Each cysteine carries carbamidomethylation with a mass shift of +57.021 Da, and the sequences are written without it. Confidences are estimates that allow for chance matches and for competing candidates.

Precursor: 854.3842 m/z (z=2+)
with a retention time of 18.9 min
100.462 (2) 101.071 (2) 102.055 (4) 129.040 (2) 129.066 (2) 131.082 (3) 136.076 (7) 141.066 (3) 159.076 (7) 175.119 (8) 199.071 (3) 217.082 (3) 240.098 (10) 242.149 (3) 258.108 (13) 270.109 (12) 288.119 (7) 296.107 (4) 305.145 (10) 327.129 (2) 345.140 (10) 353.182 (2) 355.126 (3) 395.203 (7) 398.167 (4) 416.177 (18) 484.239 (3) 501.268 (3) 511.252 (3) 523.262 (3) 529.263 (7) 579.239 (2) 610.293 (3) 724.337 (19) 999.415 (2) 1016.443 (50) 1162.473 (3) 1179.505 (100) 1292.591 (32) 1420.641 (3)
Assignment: ASEQIYYENSQGYR
Match confidence: 99%
Modifications: none; Elemental formula: C74H106N20O27; Calculated monoisotopic mass: 1706.7536 Da; Precursor mass error: +0.1 ppm; Bonds covered: 10 of 13; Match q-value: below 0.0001; Protein: Anthrax toxin receptor 1 (Antxr1, Q9CZ52); Residues: 125-138; Taxon: Mus musculus
Peak labels:
mz,ion
175.119,y1
395.203,y3
523.262,y4
610.293,y5
724.337,y6
1016.443,y8
1179.505,y9
1292.591,y10
1420.641,y11
159.076,b2
288.119,b3
416.177,b4
529.263,b5
999.415,y8-NH3
1162.473,y9-NH3
141.066,b2-H2O
270.109,b3-H2O
398.167,b4-H2O
511.252,b5-H2O
131.082,a2
501.268,a5
199.071,SE-H2O internal
217.082,SE internal
240.098,EQ-H2O internal
242.149,QI internal
258.108,EQ internal
327.129,SEQ-H2O internal
345.140,SEQ internal
101.071,immonium Q
102.055,immonium E
136.076,immonium Y

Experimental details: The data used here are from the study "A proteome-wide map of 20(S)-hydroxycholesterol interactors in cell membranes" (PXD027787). The material is from Mus musculus. Conditions of this sample: strain: NIH3T3; material: cell lysate; extract: biotinylated 20(S)-hydroxycholesterol probe pulldown. Digestion was done with trypsin. These are HCD spectra.